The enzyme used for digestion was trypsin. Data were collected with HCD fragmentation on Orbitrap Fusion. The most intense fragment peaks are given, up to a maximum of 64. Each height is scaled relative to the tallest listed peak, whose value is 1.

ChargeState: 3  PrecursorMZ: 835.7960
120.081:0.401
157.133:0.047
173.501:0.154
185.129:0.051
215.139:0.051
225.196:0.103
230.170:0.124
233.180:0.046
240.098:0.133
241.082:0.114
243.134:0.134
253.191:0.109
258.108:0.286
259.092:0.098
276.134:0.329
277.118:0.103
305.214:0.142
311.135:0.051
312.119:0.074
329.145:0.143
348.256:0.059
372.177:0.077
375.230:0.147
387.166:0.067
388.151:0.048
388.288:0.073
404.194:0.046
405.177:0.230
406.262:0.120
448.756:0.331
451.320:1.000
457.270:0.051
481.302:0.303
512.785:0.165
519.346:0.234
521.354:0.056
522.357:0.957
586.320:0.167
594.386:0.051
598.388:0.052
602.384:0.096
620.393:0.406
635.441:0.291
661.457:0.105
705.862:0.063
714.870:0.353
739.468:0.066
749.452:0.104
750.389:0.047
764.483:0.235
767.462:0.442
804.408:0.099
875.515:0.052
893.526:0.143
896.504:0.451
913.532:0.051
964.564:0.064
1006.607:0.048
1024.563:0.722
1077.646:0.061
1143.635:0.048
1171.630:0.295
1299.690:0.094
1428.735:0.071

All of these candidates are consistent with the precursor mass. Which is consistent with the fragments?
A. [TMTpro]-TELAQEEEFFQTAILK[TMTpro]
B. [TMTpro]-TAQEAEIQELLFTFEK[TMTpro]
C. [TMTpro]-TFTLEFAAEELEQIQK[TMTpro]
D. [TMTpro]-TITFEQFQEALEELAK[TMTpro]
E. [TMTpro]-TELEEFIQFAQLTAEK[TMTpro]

D, i.e. [TMTpro]-TITFEQFQEALEELAK[TMTpro]. Totals of matched b and y ions: 2 for A, 2 for B, 4 for C, 16 for D and 2 for E.

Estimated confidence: 99%
Explained peaks: F immonium at 120.081, internal-AL-CO at 157.133, internal-AL at 185.129, internal-IT at 215.139, internal-EQ-H2O at 240.098, internal-EE-H2O at 241.082, internal-LE at 243.134, internal-EQ at 258.108, internal-EE at 259.092, internal-QF at 276.134, internal-FE at 277.118, cleaved tag at 305.214, internal-QEA-H2O at 311.135, internal-QEA at 329.145, internal-LEE at 372.177, internal-FEQ-H2O at 387.166, internal-QFQ at 404.194, internal-FEQ at 405.177, b1+ at 406.262, y1+ at 451.320, b2+ at 519.346, y2+ at 522.357, b3-H2O+ at 602.384, b3+ at 620.393, y3+ at 635.441, a4+ at 739.468, b4-H2O+ at 749.452, y4+ at 764.483, b4+ at 767.462, y5-H2O+ at 875.515, y5+ at 893.526, b5+ at 896.504, y6+ at 1006.607, b6+ at 1024.563, y7+ at 1077.646, a7+ at 1143.635, b7+ at 1171.630, b8+ at 1299.690, b9+ at 1428.735